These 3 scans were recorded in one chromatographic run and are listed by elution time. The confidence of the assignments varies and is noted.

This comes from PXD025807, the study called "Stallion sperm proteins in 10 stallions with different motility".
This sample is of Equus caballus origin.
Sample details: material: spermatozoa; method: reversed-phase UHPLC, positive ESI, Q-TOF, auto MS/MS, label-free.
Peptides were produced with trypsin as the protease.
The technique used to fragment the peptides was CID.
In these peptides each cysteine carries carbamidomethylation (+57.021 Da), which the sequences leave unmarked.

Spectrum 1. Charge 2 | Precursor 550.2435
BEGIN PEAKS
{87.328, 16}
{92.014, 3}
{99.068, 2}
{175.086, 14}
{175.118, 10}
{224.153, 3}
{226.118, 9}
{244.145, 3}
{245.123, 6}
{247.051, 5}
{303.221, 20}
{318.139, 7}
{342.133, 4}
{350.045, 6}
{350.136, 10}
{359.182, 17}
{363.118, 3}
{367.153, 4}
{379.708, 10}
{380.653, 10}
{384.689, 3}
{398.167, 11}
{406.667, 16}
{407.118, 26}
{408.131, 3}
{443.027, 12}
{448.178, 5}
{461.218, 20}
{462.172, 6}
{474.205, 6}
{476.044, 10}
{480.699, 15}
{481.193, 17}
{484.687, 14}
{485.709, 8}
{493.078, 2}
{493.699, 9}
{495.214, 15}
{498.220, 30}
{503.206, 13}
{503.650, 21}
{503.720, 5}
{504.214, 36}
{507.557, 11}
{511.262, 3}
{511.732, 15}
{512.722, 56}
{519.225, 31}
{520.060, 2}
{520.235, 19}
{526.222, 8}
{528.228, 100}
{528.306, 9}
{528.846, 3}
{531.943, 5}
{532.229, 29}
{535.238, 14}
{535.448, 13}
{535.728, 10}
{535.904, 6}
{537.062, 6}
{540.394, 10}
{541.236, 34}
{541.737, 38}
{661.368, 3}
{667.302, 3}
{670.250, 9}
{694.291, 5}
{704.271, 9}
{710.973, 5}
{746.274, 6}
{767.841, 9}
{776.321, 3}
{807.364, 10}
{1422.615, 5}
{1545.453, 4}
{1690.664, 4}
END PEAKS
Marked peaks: none
Sequence: no peptide assigned

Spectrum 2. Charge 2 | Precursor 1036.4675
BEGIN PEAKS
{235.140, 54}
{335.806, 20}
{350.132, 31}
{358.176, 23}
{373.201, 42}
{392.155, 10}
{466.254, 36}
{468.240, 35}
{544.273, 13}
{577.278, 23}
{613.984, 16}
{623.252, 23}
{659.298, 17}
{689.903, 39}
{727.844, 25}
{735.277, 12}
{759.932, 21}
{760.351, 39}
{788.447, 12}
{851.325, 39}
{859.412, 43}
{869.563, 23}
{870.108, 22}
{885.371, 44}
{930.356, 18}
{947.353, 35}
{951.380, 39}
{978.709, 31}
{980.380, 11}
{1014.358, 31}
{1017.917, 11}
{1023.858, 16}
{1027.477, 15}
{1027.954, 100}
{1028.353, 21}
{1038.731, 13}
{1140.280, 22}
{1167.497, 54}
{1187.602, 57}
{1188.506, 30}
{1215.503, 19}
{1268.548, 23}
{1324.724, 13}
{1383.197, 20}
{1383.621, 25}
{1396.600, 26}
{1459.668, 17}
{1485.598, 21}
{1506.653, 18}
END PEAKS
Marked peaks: none
Sequence: unknown

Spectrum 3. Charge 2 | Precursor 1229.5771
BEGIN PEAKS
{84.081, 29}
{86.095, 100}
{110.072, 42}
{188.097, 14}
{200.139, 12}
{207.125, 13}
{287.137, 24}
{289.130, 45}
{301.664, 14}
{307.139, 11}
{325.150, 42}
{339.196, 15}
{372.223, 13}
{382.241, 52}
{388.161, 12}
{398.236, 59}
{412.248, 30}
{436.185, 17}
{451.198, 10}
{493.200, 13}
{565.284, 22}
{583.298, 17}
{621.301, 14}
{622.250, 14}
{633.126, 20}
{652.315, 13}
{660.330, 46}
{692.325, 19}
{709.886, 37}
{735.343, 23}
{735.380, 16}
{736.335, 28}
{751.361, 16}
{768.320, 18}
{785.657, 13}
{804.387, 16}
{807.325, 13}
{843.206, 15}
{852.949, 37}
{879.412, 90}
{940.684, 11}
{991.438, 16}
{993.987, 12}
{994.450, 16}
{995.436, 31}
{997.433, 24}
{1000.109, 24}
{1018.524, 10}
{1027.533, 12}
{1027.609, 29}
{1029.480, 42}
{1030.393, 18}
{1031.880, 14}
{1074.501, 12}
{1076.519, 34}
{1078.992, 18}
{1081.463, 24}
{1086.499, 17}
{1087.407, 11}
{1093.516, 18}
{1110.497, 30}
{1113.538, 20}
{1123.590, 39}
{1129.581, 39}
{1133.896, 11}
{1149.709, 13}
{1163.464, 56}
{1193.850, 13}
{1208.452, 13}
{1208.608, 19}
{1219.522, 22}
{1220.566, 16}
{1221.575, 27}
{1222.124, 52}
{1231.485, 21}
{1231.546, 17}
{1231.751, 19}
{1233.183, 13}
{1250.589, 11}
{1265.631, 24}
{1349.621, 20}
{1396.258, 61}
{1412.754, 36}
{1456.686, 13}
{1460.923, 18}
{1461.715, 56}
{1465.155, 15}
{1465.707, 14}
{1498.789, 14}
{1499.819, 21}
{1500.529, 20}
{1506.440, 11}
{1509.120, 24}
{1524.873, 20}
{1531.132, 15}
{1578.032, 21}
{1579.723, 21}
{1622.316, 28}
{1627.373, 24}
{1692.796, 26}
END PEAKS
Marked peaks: 307.139 is y2 | 621.301 is y6 | 735.343 is y7 | 997.433 is y9 | 1110.497 is y10 | 1579.723 is y15 | 1692.796 is y16 | 1029.480 is y19²⁺ | 1086.499 is y20²⁺ | 287.137 is b2 | 879.412 is b7 | 994.450 is b8 | 1081.463 is b9 | 1461.715 is b13 | 991.438 is b18²⁺ | 1076.519 is b20²⁺ | 289.130 is y2-H2O | 1093.516 is y10-NH3 | 1231.546 is b11-H2O | 1220.566 is precursor-H2O²⁺ | 84.081 is imm(K-NH3) | 86.095 is imm(L/I) | 110.072 is imm(H)
Sequence: [+42.0106]-MLNPHMLDSPAVIFDNGSGLCK
Certainty: probable
Molecular formula: C106H168N28O33S3
Explained intensity: 31%
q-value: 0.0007